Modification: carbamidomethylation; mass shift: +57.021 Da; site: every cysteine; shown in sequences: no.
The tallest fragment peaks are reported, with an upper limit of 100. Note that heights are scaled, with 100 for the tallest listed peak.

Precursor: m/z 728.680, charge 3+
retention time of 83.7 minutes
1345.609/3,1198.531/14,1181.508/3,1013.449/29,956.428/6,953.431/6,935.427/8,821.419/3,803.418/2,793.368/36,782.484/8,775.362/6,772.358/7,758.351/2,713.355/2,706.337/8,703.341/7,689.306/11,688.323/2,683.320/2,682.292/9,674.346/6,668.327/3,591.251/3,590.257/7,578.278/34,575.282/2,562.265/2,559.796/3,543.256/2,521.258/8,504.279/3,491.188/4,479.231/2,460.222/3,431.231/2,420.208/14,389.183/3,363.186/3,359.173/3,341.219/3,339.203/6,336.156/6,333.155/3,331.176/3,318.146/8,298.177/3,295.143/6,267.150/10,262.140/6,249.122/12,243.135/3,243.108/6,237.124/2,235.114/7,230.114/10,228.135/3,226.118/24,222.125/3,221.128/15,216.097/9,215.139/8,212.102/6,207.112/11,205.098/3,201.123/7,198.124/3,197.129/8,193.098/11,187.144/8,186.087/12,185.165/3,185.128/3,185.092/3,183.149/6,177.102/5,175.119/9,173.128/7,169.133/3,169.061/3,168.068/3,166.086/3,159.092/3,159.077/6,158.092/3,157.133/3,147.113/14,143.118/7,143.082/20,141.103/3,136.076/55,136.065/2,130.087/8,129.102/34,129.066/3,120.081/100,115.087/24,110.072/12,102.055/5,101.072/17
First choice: AASFTLTFFGQGYSQGTGTDK
Assignment confidence: 99%
Chemical formula: C98H142N24O33
Monoisotopic mass: 2183.0171 Da
Bond coverage: 14 of 20
Protein match: Saccharopine dehydrogenase-like oxidoreductase (SCCPDH, Q8NBX0)
Residues: 333-353
Species: Homo sapiens
Neutral mass: 2183.018 Da
Order not shown by the fragments: F4-F8, G10-Q11
Assigned peaks:
101.072 imm Q
115.087 a2
120.081 imm F
129.102 y1-H2O
130.087 y1-NH3
136.076 imm Y
143.082 b2
147.113 y1
158.092 internal GQ-CO
159.077 internal AS
177.102 internal FG-CO
186.087 internal GQ
187.144 internal TL-CO
197.129 internal TL-H2O
205.098 internal FG
212.102 b3-H2O
215.139 internal TL
216.097 internal SQ
221.128 internal FT-CO
230.114 b3
243.108 internal GQG
249.122 internal FT
262.140 y2
267.150 internal FF-CO
295.143 internal FF
318.146 internal SFT-H2O
333.155 internal FGQ
336.156 internal SFT
359.173 b4-H2O
363.186 y3
420.208 y4
460.222 b5-H2O
521.258 y5
578.278 y6
591.251 y12-NH3 2+
674.346 b7-H2O
688.323 y7-H2O
689.306 y7-NH3
706.337 y7
775.362 y8-H2O
793.368 y8
821.419 b8-H2O
956.428 y9
1013.449 y10
1181.508 y12-NH3
1198.531 y12
1345.609 y13

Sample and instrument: Sample source (organism): Homo sapiens. Fragmented by HCD.